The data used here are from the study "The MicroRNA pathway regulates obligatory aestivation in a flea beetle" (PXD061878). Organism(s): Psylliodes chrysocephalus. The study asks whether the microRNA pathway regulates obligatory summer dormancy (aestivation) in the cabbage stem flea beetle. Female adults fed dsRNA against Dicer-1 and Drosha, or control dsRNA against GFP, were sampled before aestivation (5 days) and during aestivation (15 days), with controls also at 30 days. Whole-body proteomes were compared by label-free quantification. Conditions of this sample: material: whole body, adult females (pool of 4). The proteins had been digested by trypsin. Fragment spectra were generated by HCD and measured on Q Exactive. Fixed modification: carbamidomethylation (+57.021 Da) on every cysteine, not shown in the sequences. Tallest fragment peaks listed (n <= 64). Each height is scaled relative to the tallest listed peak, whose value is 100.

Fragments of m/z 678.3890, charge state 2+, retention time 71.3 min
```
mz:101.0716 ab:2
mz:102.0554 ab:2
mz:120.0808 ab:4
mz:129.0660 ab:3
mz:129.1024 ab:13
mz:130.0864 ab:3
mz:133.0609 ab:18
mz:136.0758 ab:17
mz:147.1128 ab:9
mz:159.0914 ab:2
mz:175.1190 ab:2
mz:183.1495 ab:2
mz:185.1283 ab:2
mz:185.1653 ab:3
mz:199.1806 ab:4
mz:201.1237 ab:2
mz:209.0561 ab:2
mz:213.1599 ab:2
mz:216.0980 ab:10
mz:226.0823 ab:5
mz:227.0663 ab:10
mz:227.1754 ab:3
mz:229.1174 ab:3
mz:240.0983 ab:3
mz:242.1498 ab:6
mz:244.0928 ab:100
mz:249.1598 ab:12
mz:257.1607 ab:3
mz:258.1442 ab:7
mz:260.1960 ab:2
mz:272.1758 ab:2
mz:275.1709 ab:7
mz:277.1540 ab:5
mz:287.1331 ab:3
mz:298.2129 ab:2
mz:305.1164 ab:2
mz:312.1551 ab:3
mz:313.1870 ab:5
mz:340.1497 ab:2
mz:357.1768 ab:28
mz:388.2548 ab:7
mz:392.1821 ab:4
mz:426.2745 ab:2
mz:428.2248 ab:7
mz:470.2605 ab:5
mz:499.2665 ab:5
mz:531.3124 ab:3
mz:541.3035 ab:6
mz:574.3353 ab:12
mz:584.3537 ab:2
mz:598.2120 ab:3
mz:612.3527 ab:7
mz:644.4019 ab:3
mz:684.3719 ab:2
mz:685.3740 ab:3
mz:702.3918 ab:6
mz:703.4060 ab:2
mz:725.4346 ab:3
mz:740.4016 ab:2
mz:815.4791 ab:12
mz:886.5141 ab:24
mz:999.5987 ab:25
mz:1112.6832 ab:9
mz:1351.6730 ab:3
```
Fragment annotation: 147.11 (y1), 275.17 (y2), 388.25 (y3), 574.34 (y4), 702.39 (y5), 815.48 (y6), 886.51 (y7), 999.60 (y8), 1112.68 (y9), 244.09 (b2), 357.18 (b3), 470.26 (b4), 541.30 (b5), 129.10 (y1-H2O), 130.09 (y1-NH3), 257.16 (y2-H2O), 258.14 (y2-NH3), 226.08 (b2-H2O), 227.07 (b2-NH3), 340.15 (b3-NH3), 216.10 (a2), 185.13 (internal LA), 199.18 (internal IL-CO), 227.18 (internal IL), 242.15 (internal QI), 298.21 (internal ILA), 313.19 (internal ALQ), 426.27 (internal QILA), 499.27 (internal ALQW), 101.07 (imm Q), 159.09 (imm W)
ID: DQILALQWIQK
Match confidence: 0.99
Next best: none in contention
Theoretical neutral mass: 1354.7609 Da | Error: +1.9 ppm | Explained intensity: 71% | Bond coverage: 9 of 10 | Stretches of unproven order: D1-Q2